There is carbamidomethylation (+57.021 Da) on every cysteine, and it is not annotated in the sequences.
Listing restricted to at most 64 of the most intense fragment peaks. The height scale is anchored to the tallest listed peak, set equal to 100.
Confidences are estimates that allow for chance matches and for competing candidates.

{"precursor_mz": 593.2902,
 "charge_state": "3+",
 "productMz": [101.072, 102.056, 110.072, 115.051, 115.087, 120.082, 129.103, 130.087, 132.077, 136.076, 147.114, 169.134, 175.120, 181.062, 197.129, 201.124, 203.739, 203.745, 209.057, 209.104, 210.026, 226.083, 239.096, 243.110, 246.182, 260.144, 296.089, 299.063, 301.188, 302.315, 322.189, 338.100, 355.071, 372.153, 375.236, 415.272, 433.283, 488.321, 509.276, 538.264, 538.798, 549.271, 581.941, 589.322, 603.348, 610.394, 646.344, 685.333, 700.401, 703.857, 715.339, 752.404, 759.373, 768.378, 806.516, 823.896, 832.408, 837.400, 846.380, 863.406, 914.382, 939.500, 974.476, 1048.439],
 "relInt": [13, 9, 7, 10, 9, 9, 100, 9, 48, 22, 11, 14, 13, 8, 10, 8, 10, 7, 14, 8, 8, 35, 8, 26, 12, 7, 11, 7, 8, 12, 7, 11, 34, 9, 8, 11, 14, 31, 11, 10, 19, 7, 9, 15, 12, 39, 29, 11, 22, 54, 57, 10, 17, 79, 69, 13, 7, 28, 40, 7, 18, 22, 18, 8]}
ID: NQEDNTGRYPDIISR
Estimated probability: 99%
Modified residues: none; Formula: C73H116N24O28; Share of listed intensity explained: 35%; Backbone bonds with an ion: 11 of 14; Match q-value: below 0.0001; Protein: DNA ligase (LIG1, A0A3S5ZPU0); Residues: 739-753; Protein's organism: Bos taurus; Observed mass: 1776.849 Da
Explained peaks:
mz,ion
175.120,y1
375.236,y3
488.321,y4
603.348,y5
700.401,y6
538.798,y9^2
589.322,y10^2
646.344,y11^2
703.857,y12^2
768.378,y13^2
832.408,y14^2
243.110,b2
372.153,b3
759.373,y13-H2O^2
823.896,y14-NH3^2
226.083,b2-NH3
101.072,imm Q
102.056,imm E
136.076,imm Y

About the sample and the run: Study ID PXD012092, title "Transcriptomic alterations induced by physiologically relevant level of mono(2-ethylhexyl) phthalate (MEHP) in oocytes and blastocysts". The sample comes from Bos taurus. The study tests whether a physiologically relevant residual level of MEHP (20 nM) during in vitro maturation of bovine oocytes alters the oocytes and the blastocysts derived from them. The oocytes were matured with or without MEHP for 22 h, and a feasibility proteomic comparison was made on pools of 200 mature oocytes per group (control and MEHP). Sample details: material: in vitro matured oocytes (pool of 200). Cleavage enzyme: trypsin. Which instrument? Q Exactive.